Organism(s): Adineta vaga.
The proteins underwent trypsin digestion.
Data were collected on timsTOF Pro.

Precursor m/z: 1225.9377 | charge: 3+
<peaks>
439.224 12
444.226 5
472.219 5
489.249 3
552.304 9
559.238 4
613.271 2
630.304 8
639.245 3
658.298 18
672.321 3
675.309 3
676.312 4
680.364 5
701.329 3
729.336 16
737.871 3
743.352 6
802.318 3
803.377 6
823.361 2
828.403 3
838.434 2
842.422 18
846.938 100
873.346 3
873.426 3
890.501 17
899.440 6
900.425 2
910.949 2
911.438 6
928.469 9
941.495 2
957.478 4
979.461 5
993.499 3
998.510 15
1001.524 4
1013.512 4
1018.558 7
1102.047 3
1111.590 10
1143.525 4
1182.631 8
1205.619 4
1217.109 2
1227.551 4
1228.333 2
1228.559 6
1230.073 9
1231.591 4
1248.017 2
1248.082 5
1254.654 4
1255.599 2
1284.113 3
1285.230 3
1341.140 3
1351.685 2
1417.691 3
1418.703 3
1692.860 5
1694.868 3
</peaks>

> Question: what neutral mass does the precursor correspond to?
It is 3674.791 Da, since (m/z − 1.00728) × 3 gives that value.

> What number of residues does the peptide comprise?
Its length is 32 residues.

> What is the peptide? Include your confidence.
AVDWWALGVLAYEMSAGYPPFFADQPIQIYEK
ID confidence: 0.99

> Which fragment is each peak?
846.938,y(14)^2
842.422,b(7)
658.298,b(5)
890.501,y(7)
729.336,b(6)
998.510,b(9)
439.224,y(3)
1111.590,b(10)
552.304,y(4)
928.469,y(15)^2
1182.631,b(11)
630.304,a(5)
1018.558,y(8)
899.440,b(8)
472.219,b(4)
444.226,a(4)
1692.860,y(14)
680.364,y(5)
1001.524,y(8)-NH3
1417.691,y(25)^2
489.249,int PPFF
1351.685,y(11)

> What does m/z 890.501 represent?
Ion: y(7). m/z: 890.501. Corresponds to the last 7 residues (PIQIYEK), charge 1+.

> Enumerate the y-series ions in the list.
y3, y4, y5, y7, y8, y11, y14, y15 and y25.

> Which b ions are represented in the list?
b4, b5, b6, b7, b8, b9, b10 and b11.

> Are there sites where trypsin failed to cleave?
No missed cleavages.